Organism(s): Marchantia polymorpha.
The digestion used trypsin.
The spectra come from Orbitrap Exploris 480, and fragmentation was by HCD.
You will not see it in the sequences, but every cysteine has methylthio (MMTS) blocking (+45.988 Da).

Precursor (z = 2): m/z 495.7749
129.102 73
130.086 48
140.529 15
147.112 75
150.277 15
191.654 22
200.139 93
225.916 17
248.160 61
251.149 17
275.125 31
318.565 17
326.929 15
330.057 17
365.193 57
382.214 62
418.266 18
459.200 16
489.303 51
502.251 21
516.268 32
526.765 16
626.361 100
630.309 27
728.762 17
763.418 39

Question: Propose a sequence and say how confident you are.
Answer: {"NLHHAGITK": 0.99}

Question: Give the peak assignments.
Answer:
y1: 147.112
y2: 248.160
y4: 418.266
y5: 489.303
y6: 626.361
y7: 763.418
y7++: 382.214
b3: 365.193
b4: 502.251
b6: 630.309
y1-H2O: 129.102
y1-NH3: 130.086
a2: 200.139
int LH: 251.149
int HH: 275.125

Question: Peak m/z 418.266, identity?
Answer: The m/z 418.266 peak is y4, meaning the last 4 residues (GITK), charge 1+.

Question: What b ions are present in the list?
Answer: b3, b4 and b6.

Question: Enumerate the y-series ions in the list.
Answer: y1, y2, y4, y5, y6 and y7.